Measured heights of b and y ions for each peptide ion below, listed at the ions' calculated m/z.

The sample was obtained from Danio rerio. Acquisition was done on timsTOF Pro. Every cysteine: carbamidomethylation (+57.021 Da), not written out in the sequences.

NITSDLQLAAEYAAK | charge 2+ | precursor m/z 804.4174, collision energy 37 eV
228.1343	47 = b2+
289.1870	23 = y3+
329.1819	47 = b3+
416.2140	29 = b4+
452.2504	63 = y4+
531.2409	61 = b5+
581.2930	58 = y5+
644.3250	100 = b6+
652.3301	69 = y6+
723.3672	84 = y7+
772.3835	19 = b7+
836.4512	55 = y8+
885.4677	30 = b8+
956.5048	23 = b9+
964.5098	69 = y9+
1027.5419	8 = b10+
1077.5939	30 = y10+
1279.6528	11 = y12+
1380.7006	50 = y13+

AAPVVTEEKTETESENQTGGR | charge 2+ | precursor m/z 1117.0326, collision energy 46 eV
438.2711	35 = b5+
539.3188	28 = b6+
632.3110	100 = y6+
761.3536	36 = y7+
797.4040	14 = b8+
848.3857	29 = y8+
977.4283	28 = y9+
1078.4760	33 = y10+
1207.5186	13 = y11+
1256.6368	27 = b12+
1308.5663	54 = y12+
1385.6794	29 = b13+

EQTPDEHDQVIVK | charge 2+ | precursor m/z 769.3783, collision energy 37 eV
246.1812	20 = y2+
258.1085	34 = b2+
359.1561	68 = b3+
359.2653	100 = y3+
456.2089	18 = b4+
458.3337	34 = y4+
571.2358	18 = b5+
586.3923	68 = y5+
700.2784	13 = b6+
701.4192	80 = y6+
837.3373	22 = b7+
838.4781	42 = y7+
952.3643	18 = b8+
967.5208	16 = y8+
1080.4229	18 = b9+
1082.5476	20 = y9+
1179.4913	43 = b10+
1179.6005	58 = y10+
1280.6481	7 = y11+
1292.5753	11 = b11+
1391.6438	11 = b12+

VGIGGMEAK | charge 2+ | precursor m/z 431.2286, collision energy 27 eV
347.1925	76 = y3+
478.2330	42 = y4+
535.2545	100 = y5+
592.2759	71 = y6+
705.3600	35 = y7+
762.3815	37 = y8+

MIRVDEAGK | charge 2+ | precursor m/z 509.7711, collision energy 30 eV
204.1343	3 = y2+
245.1318	5 = b2+
275.1714	7 = y3+
401.2329	14 = b3+
404.2140	9 = y4+
500.3014	8 = b4+
519.2409	5 = y5+
615.3283	88 = b5+
618.3093	12 = y6+
744.3709	100 = b6+
774.4105	16 = y7+
815.4080	46 = b7+
872.4294	47 = b8+
887.4945	7 = y8+

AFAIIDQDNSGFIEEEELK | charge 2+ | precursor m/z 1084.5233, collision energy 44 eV
219.1128	20 = b2+
260.1969	23 = y2+
389.2395	20 = y3+
403.2340	100 = b4+
516.3181	69 = b5+
518.2820	31 = y4+
631.3450	38 = b6+
647.3246	15 = y5+
759.4036	15 = b7+
776.3672	18 = y6+
874.4305	23 = b8+
889.4513	10 = y7+
988.4734	14 = b9+
1036.5198	13 = y8+
1075.5055	49 = b10+
1093.5411	17 = y9+
1132.5270	14 = b11+
1180.5732	21 = y10+
1279.5953	3 = b12+
1294.6161	7 = y11+
1392.6794	3 = b13+
1409.6431	7 = y12+
1521.7220	3 = b14+
1537.7017	11 = y13+
1652.7286	3 = y14+

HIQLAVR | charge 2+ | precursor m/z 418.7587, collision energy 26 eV
251.1503	8 = b2+
274.1874	6 = y2+
345.2245	6 = y3+
379.2088	6 = b3+
458.3085	20 = y4+
492.2929	7 = b4+
563.3300	5 = b5+
586.3671	100 = y5+
662.3984	2 = b6+
699.4512	73 = y6+

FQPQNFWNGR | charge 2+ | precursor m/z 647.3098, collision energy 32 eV
276.1343	35 = b2+
346.1833	43 = y3+
373.1870	23 = b3+
501.2456	10 = b4+
532.2626	64 = y4+
679.3311	42 = y5+
793.3740	45 = y6+
921.4326	41 = y7+
948.4363	35 = b7+
1018.4854	100 = y8+
1062.4792	8 = b8+